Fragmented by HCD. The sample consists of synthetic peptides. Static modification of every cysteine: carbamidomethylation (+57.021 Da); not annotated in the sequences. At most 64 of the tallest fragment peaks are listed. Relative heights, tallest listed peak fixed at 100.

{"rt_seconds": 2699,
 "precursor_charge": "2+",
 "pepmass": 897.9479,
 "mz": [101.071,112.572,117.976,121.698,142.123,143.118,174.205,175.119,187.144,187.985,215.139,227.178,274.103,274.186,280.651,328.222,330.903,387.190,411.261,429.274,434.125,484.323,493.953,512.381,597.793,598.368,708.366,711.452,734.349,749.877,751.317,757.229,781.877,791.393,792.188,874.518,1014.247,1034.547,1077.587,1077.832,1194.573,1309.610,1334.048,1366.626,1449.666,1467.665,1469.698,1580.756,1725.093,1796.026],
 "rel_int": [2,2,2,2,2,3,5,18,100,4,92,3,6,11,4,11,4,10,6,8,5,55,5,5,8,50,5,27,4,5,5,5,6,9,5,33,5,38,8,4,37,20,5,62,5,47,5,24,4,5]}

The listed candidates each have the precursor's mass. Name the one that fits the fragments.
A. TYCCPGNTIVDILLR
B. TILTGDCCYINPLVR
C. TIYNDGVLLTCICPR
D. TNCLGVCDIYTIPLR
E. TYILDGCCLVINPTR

B
Counting the matched b and y ions gives 1 for A, 17 for B, 3 for C, 1 for D and 1 for E.

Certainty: 99%
Assignments: 175.119 is y1; 187.144 is a2; 215.139 is b2; 274.103 is int. TGD; 274.186 is y2; 328.222 is b3; 387.190 is int. LTGD; 411.261 is b4-H2O; 429.274 is b4; 484.323 is y4; 597.793 is y9²⁺; 598.368 is y5; 711.452 is y6; 734.349 is y12²⁺; 781.877 is y13-H2O²⁺; 874.518 is y7; 1034.547 is y8; 1194.573 is y9; 1309.610 is y10; 1366.626 is y11; 1449.666 is y12-H2O; 1467.665 is y12; 1580.756 is y13